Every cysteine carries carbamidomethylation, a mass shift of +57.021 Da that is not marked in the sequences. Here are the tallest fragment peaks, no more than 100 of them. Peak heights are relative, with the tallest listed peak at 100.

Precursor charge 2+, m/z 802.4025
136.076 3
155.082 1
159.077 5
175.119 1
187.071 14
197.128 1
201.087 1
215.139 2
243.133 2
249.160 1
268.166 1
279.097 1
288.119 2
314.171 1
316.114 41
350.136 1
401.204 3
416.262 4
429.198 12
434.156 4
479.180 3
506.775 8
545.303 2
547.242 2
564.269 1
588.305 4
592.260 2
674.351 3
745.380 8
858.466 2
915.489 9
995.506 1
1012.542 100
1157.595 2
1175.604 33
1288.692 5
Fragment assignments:
175.119 y(1) +R
416.262 y(4) +GLA
545.303 y(5) +E
674.351 y(6) +E
745.380 y(7) +A
858.466 y(8) +L
915.489 y(9) +G
1012.542 y(10) +P
506.775 y(10)^2
1175.604 y(11) +Y
588.305 y(11)^2
1288.692 y(12) +I
187.071 b(2) +DA
316.114 b(3) +E
429.198 b(4) +I
592.260 b(5) +Y
995.506 y(10)-NH3
1157.595 y(11)-H2O
159.077 a(2)
288.119 a(3)
401.204 a(4)
564.269 a(5)
155.082 int(PG)
201.087 int(AE)
215.139 int(EI-CO)
243.133 int(EI)
268.166 int(PGL)
314.171 int(AEI)
136.076 immonium Y
Leading candidate: DAEIYPGLAEEGLAR
P(correct): 0.99
Molecular formula: C70H110N18O25
Calculated monoisotopic mass: 1602.7890 Da
Precursor error: +0.9 ppm
Matched intensity: 96%
Backbone bonds with an ion: 11 of 14
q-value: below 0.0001
Protein: Isoleucine--tRNA ligase, cytoplasmic (SMACR_07812, A0A8S8ZH26)
Protein positions: 970-984
Species: Sordaria macrospora
Order not fixed by the main ion series: D1-A2, G12-A14

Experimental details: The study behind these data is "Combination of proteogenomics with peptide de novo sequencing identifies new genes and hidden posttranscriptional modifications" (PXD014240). The biological source of the sample is Sordaria macrospora. Cleavage enzyme: trypsin.